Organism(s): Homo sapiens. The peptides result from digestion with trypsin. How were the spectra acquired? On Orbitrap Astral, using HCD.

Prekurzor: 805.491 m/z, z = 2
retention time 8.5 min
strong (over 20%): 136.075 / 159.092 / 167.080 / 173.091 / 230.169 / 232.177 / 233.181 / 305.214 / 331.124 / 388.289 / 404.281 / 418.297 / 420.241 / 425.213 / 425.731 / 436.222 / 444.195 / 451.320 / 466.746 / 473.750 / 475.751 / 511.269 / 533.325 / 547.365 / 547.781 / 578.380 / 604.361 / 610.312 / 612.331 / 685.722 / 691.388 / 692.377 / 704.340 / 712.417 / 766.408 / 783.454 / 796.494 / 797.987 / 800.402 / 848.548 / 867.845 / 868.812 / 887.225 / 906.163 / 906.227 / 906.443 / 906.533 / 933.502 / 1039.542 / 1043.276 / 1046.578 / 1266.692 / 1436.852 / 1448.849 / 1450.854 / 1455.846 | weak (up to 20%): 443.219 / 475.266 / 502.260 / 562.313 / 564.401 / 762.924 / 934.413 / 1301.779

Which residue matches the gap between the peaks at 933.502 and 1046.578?
Spacing 113.076 -> leucine or isoleucine (L/I), residue mass 113.084.

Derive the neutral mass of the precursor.
Result 1608.967 Da; calc: (m/z − 1.00728) × 2.

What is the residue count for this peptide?
Number of residues: 10.

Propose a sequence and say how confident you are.
(+304.21)-DLASAGNLLK(+304.21)
Probability correct: 99%

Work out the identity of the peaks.
305.214,cleaved tag
420.241,b1
451.320,y1
533.325,b2
564.401,y2
604.361,b3
691.388,b4
796.494,parent-H2O(2+)
848.548,y5
933.502,b7
1046.578,b8

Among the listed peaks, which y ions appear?
y1, y2 and y5.

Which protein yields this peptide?
Spectrin alpha chain, erythrocytic 1 (SPTA1, P02549), residues 1638 to 1647.

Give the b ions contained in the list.
b1, b2, b3, b4, b7 and b8.